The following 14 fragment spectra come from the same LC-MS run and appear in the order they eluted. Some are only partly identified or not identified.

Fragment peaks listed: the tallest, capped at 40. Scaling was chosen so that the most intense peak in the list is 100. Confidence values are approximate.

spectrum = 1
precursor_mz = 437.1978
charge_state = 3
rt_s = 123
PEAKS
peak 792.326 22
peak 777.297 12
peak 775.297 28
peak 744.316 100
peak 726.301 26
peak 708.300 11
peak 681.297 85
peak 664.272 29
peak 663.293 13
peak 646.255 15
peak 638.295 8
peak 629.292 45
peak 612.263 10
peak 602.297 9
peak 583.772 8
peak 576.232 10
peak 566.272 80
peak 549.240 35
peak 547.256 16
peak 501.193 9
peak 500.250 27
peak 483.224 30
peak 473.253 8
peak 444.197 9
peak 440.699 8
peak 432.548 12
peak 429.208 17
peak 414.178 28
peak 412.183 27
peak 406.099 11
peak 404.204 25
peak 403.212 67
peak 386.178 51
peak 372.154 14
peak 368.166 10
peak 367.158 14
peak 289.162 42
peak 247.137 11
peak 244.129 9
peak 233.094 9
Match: KDGQAEDYNGGR (99%)
Monoisotopic mass: 1308.5695 Da
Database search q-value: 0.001
Fragment ions:
244.13: b2
289.16: y3
372.15: internal DGQA
386.18: y4-17
403.21: y4
412.18: b4-17
429.21: b4
483.22: b5-17
500.25: b5
549.24: y5-17
566.27: y5
612.26: b6-17
629.29: b6
663.29: y6-18
664.27: y6-17
681.30: y6
726.30: b7-18
744.32: b7
792.33: y7-18

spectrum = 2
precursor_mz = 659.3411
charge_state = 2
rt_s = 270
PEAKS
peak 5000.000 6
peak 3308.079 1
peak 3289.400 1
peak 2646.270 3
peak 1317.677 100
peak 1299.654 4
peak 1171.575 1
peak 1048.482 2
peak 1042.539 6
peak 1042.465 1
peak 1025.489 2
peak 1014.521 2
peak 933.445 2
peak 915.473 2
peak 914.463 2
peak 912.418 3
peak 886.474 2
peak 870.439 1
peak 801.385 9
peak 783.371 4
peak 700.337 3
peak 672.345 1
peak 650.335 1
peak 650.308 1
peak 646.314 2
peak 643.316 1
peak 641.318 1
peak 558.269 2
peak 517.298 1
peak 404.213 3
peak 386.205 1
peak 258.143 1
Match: RSEANAATLQEK (99%)
Monoisotopic mass: 1316.6684 Da
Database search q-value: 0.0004
Fragment ions:
258.14: y2-18
386.21: y3-18
404.21: y3
517.30: y4
558.27: b5
650.34: parent-18^2+
672.35: y6-17
700.34: b7
783.37: b8-18
801.39: b8
886.47: a9
914.46: b9
1025.49: b10-17
1042.54: b10
1171.58: b11
1317.68: parent

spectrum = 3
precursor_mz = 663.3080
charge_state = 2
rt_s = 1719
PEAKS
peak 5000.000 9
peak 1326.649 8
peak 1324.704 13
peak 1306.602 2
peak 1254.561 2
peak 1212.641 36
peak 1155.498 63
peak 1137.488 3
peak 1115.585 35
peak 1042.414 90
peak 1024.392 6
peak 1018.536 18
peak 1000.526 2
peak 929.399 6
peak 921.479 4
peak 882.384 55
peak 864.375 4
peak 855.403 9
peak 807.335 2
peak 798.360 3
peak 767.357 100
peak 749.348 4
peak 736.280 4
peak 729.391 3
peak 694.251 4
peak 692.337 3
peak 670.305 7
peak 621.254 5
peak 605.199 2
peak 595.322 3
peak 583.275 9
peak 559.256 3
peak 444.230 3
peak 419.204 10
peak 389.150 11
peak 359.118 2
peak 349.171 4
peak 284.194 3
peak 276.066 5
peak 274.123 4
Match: AVIC[Carbamidomethyl]DPSYASDK (99%)
Monoisotopic mass: 1324.5969 Da
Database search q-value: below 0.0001
Fragment ions:
274.12: internal IC[Carbamidomethyl]
276.07: internal C[Carbamidomethyl]D
284.19: b3
349.17: y3
389.15: internal IC[Carbamidomethyl]D
444.23: b4
559.26: b5
583.28: y5
621.25: internal PSYASD
670.31: y6
749.35: y7-18
767.36: y7
864.38: y8-18
882.38: y8
1024.39: y9-18
1042.41: y9
1137.49: y10-18
1155.50: y10
1254.56: y11

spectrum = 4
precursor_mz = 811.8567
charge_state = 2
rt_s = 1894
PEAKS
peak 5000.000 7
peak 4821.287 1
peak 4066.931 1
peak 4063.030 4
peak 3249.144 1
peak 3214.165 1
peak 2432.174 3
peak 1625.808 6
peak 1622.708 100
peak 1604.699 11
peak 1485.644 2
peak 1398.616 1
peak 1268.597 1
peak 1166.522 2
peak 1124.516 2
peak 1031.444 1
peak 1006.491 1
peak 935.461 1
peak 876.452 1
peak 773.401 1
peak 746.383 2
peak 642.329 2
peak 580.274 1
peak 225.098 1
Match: HSMTC[Carbamidomethyl]ANQIFEER (90%)
Monoisotopic mass: 1621.6977 Da
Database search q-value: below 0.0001
Fragment ions:
225.10: b2
580.27: y4
935.46: y7
1006.49: y8
1166.52: y9
1398.62: y11
1485.64: y12
1622.71: parent

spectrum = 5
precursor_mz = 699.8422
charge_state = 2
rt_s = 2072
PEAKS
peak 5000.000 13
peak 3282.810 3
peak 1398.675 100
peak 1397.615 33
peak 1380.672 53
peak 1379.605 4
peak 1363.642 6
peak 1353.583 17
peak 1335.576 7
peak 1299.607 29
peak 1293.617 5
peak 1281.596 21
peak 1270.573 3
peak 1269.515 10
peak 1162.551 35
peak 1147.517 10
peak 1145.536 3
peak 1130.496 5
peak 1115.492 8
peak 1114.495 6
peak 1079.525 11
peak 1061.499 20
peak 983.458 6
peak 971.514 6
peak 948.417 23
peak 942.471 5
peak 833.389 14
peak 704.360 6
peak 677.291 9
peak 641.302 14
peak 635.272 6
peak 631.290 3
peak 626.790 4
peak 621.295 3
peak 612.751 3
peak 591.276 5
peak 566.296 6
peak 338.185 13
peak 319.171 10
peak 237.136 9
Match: VHTIDWNVDGSR (99%)
Monoisotopic mass: 1397.6688 Da
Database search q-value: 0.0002
Fragment ions:
237.14: b2
319.17: y3
338.19: b3
566.30: b5
641.30: y11-18^2+
833.39: y7
948.42: y8
1061.50: y9
1145.54: y10-17
1162.55: y10
1281.60: y11-18
1299.61: y11
1398.68: parent

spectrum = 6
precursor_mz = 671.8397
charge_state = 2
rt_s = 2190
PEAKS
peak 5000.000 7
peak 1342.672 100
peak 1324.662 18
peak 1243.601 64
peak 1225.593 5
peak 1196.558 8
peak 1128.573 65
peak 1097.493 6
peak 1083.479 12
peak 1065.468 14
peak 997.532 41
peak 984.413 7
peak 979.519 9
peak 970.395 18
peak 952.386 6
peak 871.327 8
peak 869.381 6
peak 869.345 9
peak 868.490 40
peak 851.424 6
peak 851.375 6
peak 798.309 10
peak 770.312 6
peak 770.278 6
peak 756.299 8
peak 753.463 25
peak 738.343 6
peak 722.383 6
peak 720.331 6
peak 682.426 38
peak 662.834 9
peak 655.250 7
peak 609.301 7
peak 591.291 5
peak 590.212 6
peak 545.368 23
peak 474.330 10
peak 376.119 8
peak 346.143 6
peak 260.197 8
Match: VDMEDAHATILK (99%)
Monoisotopic mass: 1341.6599 Da
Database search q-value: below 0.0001
Fragment ions:
260.20: y2
346.14: b3
376.12: internal DME
474.33: y4
545.37: y5
590.21: b5
662.83: parent-18^2+
682.43: y6
753.46: y7
770.31: a7
798.31: b7
868.49: y8
869.35: b8
952.39: b9-18
970.40: b9
979.52: y9-18
997.53: y9
1065.47: b10-18
1083.48: b10
1128.57: y10
1196.56: b11
1225.59: y11-18
1243.60: y11
1342.67: parent

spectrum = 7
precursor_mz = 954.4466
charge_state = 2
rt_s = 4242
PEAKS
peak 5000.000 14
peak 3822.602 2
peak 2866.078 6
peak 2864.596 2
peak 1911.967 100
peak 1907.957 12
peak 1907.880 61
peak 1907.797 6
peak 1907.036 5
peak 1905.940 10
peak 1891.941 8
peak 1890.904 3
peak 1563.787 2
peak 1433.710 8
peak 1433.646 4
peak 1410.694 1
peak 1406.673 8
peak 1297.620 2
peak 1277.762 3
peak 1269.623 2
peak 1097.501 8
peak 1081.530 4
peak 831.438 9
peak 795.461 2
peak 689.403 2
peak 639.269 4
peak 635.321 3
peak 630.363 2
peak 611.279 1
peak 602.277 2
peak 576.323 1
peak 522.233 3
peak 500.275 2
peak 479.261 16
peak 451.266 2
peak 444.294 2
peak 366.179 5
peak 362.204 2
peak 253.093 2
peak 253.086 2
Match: GDDTIHFDVYDADLVGR (85%)
Monoisotopic mass: 1906.8697 Da
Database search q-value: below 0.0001
Fragment ions:
444.29: y4
611.28: a6
630.36: y6
635.32: y11^2+
639.27: b6
1269.62: y11
1406.67: y12
1907.88: parent

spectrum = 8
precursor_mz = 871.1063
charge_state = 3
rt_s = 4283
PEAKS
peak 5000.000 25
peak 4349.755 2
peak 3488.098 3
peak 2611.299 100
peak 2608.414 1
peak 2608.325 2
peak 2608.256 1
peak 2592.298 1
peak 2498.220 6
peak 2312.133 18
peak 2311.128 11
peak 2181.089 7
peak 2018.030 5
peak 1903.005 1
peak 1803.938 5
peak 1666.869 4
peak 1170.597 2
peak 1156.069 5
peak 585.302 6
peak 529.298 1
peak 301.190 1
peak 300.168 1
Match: IWMYDVHGLIVDSRPQGDLDGPK (90%)
Monoisotopic mass: 2610.2901 Da
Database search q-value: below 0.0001
Fragment ions:
300.17: b2
301.19: y3
529.30: y5
585.30: y11^2+
1156.07: b20^2+
1666.87: y16
1803.94: y17
1903.01: y18
2018.03: y19
2181.09: y20
2311.13: b20
2312.13: y21
2498.22: y22
2611.30: parent

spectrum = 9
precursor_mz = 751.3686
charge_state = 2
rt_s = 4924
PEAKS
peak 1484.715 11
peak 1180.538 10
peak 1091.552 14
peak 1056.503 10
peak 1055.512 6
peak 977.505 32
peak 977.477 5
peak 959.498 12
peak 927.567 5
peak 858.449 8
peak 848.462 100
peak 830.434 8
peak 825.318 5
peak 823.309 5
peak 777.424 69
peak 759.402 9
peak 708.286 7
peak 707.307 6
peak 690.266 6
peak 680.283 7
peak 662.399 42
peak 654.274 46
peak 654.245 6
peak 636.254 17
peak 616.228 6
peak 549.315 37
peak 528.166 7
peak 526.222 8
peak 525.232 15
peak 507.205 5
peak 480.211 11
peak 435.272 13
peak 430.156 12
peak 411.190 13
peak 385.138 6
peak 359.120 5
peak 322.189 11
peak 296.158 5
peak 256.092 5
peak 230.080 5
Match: [Gln->pyro-Glu]-QLADNEADLNLFR (99%)
Monoisotopic mass: 1500.7209 Da
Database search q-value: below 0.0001
Fragment ions:
230.08: internal DN
296.16: b3
322.19: y2
359.12: internal DNE
411.19: b4
430.16: internal ADNE
435.27: y3
525.23: b5
549.32: y4
654.27: b6
662.40: y5
707.31: b7-18
708.29: b7-17
777.42: y6
823.31: b8-17
848.46: y7
959.50: y8-18
977.51: y8
1091.55: y9
1180.54: b11

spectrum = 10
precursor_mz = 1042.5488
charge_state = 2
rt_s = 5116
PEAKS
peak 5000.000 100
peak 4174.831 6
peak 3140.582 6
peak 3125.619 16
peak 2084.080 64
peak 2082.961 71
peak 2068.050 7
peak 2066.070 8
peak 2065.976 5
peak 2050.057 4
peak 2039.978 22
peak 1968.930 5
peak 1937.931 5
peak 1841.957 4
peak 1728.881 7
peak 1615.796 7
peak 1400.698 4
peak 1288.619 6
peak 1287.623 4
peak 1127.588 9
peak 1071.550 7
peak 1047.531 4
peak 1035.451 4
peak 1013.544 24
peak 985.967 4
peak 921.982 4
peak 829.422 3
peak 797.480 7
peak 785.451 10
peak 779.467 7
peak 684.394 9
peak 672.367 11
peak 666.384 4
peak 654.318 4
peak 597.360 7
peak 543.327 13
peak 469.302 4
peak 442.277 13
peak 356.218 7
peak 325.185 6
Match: LELLQSLC[Carbamidomethyl]NPTLETPTVR (90%)
Monoisotopic mass: 2083.0983 Da
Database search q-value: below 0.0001
Fragment ions:
356.22: b3
469.30: b4
597.36: b5
666.38: b6-18
684.39: b6
779.47: b7-18
797.48: b7
1013.54: y9
1071.55: b9
1127.59: y10
1287.62: y11
1288.62: y11 13C
1400.70: y12
1615.80: y14
1728.88: y15
1841.96: y16
2084.08: parent

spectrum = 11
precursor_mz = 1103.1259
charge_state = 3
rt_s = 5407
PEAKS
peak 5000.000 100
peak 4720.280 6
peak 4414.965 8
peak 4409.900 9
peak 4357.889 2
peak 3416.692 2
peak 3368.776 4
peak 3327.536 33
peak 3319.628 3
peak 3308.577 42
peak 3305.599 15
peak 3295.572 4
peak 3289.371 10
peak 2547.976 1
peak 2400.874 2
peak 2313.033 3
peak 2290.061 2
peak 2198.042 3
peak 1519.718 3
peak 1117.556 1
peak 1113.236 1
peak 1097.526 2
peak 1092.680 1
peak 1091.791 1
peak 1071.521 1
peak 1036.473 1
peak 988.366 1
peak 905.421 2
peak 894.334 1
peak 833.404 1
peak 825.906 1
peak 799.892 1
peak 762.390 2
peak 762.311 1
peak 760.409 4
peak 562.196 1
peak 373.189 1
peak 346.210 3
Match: QNEC[Carbamidomethyl]SFDDGSLC[Carbamidomethyl]SWTNAADNQFDWLAQK (60%)
Fragment ions:
346.21: y3
760.41: y6
2400.87: b21
2547.98: b22

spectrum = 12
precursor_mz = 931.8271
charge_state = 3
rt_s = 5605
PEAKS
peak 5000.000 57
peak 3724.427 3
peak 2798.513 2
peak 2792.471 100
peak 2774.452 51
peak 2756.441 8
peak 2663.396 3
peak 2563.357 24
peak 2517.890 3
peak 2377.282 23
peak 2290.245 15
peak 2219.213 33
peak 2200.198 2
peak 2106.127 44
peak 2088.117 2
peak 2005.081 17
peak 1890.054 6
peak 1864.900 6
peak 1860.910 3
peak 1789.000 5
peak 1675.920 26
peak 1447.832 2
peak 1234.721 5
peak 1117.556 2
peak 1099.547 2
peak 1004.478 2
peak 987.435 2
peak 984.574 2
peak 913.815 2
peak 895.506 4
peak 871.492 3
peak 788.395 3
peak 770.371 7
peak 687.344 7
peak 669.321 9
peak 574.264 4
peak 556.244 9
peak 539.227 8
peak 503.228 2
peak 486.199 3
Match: LTW[Oxidation]SALTDTLPMNVHLLTLDQLGPK (90%)
Monoisotopic mass: 2792.4783 Da
Fragment ions:
871.49: y8
984.57: y9
1234.72: y11
1447.83: y13
1675.92: y15
1789.00: y16
1890.05: y17
2005.08: y18
2088.12: y19-18
2106.13: y19
2219.21: y20
2290.25: y21
2377.28: y22
2663.40: y24-17

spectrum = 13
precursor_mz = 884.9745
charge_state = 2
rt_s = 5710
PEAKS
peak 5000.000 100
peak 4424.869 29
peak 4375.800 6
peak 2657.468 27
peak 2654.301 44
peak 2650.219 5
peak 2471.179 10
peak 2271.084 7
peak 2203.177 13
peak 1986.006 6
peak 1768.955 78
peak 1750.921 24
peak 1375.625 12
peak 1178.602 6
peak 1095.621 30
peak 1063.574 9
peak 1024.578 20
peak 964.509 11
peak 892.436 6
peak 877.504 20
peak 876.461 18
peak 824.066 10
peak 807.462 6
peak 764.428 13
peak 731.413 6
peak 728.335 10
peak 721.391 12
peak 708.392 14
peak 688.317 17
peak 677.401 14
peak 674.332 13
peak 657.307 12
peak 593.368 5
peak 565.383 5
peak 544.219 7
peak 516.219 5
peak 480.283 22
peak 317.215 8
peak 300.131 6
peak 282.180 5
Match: NGQFNIAFLSNFVLGK (90%)
Monoisotopic mass: 1767.9308 Da
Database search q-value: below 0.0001
Fragment ions:
300.13: b3
317.22: y3
544.22: b5-17
657.31: b6-17
674.33: b6
677.40: y6
728.34: b7-17
764.43: y7
876.46: parent-17^2+
877.50: y8
892.44: b8
1024.58: y9
1095.62: y10

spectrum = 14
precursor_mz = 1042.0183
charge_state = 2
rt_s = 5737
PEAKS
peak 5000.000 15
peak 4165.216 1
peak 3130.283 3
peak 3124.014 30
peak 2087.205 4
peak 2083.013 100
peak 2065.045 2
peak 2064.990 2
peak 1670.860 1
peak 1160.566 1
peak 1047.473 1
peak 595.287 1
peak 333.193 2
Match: [Gln->pyro-Glu]-QTAESVREYLINTFDWK (90%)
Monoisotopic mass: 2082.0058 Da
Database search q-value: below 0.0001
Fragment ions:
333.19: y2
595.29: y4
1047.47: b9
1160.57: b10
1670.86: y13
2083.01: parent

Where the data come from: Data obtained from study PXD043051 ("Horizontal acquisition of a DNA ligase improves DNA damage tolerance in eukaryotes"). Sample origin: Adineta vaga. Proteolysis: trypsin. Spectrometer: timsTOF Pro.